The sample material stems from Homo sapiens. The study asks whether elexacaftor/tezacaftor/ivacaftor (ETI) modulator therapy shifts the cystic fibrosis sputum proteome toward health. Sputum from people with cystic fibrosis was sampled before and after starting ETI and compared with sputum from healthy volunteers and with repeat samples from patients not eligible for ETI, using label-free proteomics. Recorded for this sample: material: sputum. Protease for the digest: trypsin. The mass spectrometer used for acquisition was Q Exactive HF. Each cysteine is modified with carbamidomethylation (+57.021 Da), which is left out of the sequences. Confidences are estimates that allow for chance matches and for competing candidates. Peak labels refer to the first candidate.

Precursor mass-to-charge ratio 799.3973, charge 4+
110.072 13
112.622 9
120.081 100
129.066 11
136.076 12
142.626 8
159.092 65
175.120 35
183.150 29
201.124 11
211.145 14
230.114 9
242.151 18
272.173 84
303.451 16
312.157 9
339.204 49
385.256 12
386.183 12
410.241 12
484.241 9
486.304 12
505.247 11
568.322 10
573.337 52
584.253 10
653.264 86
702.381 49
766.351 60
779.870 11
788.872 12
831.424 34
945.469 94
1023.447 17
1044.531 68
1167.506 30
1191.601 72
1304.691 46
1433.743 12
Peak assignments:
immonium F 120.081
y8 945.469
b7 653.264
y2 272.173
y10 1191.601
y9 1044.531
immonium W 159.092
b8 766.351
y5 573.337
y6 702.381
int. PIQ 339.204
y11 1304.691
y1 175.120
y7 831.424
b12 1167.506
int. PI-CO 183.150
int. QL 242.151
b10 1023.447
int. PI 211.145
immonium H 110.072
y4 486.304
y3 385.256
b16++ 788.872
int. QAW 386.183
int. PIQA 410.241
b2 129.066
b16-H2O++ 779.870
b12++ 584.253
Interpretation: GAHSDGQLQEGSPIQAWQLFVNEESTIPR (high)
PTMs: none | Calculated monoisotopic mass: 3193.5429 Da | Error: +5.4 ppm | Explained intensity: 90% | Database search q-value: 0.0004 | Taxon: Homo sapiens | Order not fixed by the main ion series: G1-A2, H3-Q7, Q9-E10, G11-S12, P13-A16, W17-Q18